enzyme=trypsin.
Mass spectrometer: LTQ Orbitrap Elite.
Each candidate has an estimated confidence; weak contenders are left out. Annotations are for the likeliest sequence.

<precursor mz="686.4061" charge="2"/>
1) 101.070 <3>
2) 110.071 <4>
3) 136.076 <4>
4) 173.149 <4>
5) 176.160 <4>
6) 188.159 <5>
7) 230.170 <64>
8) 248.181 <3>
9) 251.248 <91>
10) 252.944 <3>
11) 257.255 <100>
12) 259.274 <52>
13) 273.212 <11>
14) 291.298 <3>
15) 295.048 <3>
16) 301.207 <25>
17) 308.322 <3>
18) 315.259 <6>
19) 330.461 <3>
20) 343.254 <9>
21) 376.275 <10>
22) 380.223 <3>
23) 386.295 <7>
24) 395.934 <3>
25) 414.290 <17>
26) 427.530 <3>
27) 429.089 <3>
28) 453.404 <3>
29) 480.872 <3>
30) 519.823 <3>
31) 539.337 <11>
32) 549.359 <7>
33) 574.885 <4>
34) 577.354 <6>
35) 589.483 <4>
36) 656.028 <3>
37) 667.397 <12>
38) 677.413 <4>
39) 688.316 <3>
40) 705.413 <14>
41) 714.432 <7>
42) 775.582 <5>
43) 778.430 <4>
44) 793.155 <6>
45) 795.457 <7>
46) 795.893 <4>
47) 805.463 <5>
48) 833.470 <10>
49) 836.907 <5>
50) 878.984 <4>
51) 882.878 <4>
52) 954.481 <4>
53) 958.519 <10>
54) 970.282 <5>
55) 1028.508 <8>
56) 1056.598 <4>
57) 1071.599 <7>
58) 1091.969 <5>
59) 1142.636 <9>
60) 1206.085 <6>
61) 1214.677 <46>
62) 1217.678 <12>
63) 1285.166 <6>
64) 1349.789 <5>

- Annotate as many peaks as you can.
  230.170 = tag ion; 301.207 = b1; 414.290 = b2; 705.413 = b4; 667.397 = y3; 273.212 = a1; 539.337 = y2; 833.470 = b5; 376.275 = y1; 958.519 = y5; 386.295 = a2; 549.359 = a3; 795.457 = y4; 1071.599 = y6; 577.354 = b3; 778.430 = y4-NH3; 136.076 = immonium Y; 677.413 = a4; 101.070 = immonium Q

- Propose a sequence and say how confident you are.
  [+229.1629]-ALYQQYK[+229.1629]
Posterior probability: 99%